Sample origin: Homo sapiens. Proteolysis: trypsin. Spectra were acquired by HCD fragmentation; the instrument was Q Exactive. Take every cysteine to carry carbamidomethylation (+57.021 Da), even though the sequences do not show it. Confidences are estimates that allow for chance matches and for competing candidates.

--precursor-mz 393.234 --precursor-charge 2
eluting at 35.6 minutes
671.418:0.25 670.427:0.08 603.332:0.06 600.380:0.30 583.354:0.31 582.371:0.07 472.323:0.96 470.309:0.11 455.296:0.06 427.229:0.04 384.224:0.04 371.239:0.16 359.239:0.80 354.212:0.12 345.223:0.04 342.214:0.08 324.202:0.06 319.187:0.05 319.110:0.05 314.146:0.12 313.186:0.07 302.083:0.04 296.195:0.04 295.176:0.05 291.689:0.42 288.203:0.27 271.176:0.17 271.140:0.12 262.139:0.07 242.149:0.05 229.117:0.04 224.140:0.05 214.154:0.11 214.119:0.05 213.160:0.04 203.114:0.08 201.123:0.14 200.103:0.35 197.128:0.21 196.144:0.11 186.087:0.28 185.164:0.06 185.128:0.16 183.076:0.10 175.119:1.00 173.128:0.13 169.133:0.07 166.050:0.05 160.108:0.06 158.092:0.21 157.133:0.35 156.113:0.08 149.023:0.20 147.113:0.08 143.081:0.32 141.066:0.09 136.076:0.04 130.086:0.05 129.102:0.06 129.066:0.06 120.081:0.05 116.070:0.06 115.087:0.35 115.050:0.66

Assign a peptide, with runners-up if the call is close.
[+43.0058]-AAQLAIR
Estimated probability: 0.90

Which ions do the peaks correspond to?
[(115.050, "b1"), (157.133, "LA-CO internal"), (158.092, "a2"), (175.119, "y1"), (185.128, "LA internal"), (186.087, "b2"), (200.103, "AQ internal"), (214.154, "QL-CO internal"), (242.149, "QL internal"), (271.176, "y2-NH3"), (288.203, "y2"), (313.186, "AQL internal"), (314.146, "b3"), (342.214, "y3-NH3"), (359.239, "y3"), (384.224, "AQLA internal"), (427.229, "b4"), (455.296, "y4-NH3"), (472.323, "y4"), (583.354, "y5-NH3"), (600.380, "y5"), (671.418, "y6")]

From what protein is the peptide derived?
Large ribosomal subunit protein eL32 (RPL32, P62910), residues 115 to 121.

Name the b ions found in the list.
b1, b2, b3 and b4.

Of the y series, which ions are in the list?
y1, y2, y3, y4, y5 and y6.